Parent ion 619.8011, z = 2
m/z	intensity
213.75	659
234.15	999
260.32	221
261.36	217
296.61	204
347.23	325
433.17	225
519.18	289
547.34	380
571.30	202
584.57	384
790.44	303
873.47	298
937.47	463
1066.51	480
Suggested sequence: TAEM[+15.9949]NEK[+72.0211]LSK (highly likely, 90%)
Modified residues: oxidation on M4 and lactylation on K7
Molecular formula: C50H87N13O21S
Calculated mass: 1237.5860 Da
Explained intensity: 58%
Bonds covered: 6 of 9
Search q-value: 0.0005
From protein: SWI/SNF-related matrix-associated actin-dependent regulator of chromatin subfamily A member 5 (SMARCA5, O60264)
Protein positions: 685-694
Protein's organism: Homo sapiens
Marked peaks:
234.15 → y2
347.23 → y3
547.34 → y4
790.44 → y6
873.47 → y7-64
937.47 → y7
1066.51 → y8

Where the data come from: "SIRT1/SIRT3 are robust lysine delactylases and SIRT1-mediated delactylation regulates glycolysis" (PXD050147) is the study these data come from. The sample originates from Homo sapiens. Sample conditions: strain: HepG2; material: cells; health: hepatoblastoma; genotype: wild type; extract: lysine lactylation peptide enrichment (pan anti-Kla). Protein digestion was performed with trypsin. Instrument used: Q Exactive HF. Fragmentation used: HCD.